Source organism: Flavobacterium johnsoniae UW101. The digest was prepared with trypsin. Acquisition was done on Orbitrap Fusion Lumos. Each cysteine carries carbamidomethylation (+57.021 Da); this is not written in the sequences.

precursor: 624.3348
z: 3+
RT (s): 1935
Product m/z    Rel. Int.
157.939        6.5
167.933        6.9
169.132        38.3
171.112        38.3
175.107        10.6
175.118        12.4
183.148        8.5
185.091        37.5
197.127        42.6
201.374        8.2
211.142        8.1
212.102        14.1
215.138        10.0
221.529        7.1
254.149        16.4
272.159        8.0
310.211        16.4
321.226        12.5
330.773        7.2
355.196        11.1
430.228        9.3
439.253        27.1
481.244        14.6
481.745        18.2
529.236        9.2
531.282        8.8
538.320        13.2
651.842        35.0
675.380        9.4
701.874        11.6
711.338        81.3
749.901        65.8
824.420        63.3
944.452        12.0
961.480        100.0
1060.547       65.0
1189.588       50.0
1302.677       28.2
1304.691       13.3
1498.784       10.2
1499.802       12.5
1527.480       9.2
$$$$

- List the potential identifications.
  AVTTPVIEVHISNTYAR (firm)

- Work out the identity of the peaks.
  169.132 is internal-PV-CO | 171.112 is b2 | 175.118 is y1 | 197.127 is internal-PV | 254.149 is b3-H2O | 272.159 is b3 | 310.211 is internal-PVI | 355.196 is b4-H2O | 439.253 is internal-PVIE | 481.244 is y8(2+) | 538.320 is internal-PVIEV | 651.842 is y11(2+) | 675.380 is internal-PVIEVH | 711.338 is y6 | 749.901 is y13(2+) | 824.420 is y7 | 944.452 is y8-NH3 | 961.480 is y8 | 1060.547 is y9 | 1189.588 is y10 | 1302.677 is y11 | 1498.784 is y13

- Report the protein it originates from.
  3-dehydroquinate dehydratase (aroQ, A5FNP5), residues 88 to 104.

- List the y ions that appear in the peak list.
  y1, y6, y7, y8, y9, y10, y11 and y13.

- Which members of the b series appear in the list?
  b2 and b3.